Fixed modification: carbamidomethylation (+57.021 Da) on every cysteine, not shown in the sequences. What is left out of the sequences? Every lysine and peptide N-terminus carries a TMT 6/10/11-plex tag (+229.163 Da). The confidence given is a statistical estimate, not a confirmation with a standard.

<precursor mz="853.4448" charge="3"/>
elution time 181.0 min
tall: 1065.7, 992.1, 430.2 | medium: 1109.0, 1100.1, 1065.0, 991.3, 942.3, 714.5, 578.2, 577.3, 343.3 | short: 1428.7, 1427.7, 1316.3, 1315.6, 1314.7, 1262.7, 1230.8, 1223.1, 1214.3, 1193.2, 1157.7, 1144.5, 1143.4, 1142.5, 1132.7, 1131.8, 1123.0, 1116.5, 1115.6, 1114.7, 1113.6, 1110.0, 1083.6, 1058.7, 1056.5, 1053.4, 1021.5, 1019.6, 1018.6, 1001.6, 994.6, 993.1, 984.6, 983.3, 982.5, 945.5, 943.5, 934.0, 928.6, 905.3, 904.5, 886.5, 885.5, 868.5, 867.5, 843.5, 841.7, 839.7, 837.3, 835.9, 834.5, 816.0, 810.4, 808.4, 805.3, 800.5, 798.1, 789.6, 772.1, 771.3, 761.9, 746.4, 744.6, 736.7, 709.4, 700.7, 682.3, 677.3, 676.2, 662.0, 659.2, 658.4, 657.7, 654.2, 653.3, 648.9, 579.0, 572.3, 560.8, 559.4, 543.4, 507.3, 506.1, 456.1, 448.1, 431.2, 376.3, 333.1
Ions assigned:
y3+ +PAR 343.3
y4+ +S 430.2
y5+ +F 577.3
y6+ +V 676.2
y8+ +DL 904.5
y9+ +N 1018.6
y10+ +I 1131.8
y19++ 1083.6
b3+ +YLF 653.3
b5+ +TL 867.5
b6+ +D 982.5
b7+ +C 1142.5
b9+ +GD 1314.7
b10+ +I 1427.7
b10++ 714.5
b13++ +IND 885.5
b14++ +L 942.3
b15++ +V 991.3
b16++ +F 1065.0
b17++ +S 1109.0
b11++ or y7-H2O+ 771.3
y4+ isotope 431.2
y5+ isotope 578.2
b3+ isotope 654.2
y9+ isotope 1019.6
y10+ isotope 1132.7
b9+ isotope 1315.6
Match: YLFTLDCGDIINDLVFSPAR [99%]
Formula: C114[13C]4H181N26[15N]O34S
Calculated monoisotopic mass: 2557.3090 Da
Explained intensity: 47%
Neutral mass: 2557.313 Da
Order taken from the database: L2-F3, T4-L5, G8-D9, P18-R20

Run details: The sample analysed here came from Paratrimastix pyriformis. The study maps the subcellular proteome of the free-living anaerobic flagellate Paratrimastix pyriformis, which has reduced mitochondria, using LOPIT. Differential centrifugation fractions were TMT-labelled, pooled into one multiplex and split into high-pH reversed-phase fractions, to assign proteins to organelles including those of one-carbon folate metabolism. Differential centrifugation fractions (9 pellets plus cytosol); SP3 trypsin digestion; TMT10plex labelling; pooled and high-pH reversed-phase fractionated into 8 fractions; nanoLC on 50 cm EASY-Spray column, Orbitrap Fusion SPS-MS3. Sample details: material: cells; tmt channels: differential centrifugation subcellular fractions (LOPIT). Proteins were digested with trypsin. The fragmentation method was CID, and the measurements were made on Orbitrap Fusion. Fragment tolerance: 0.5 m/z.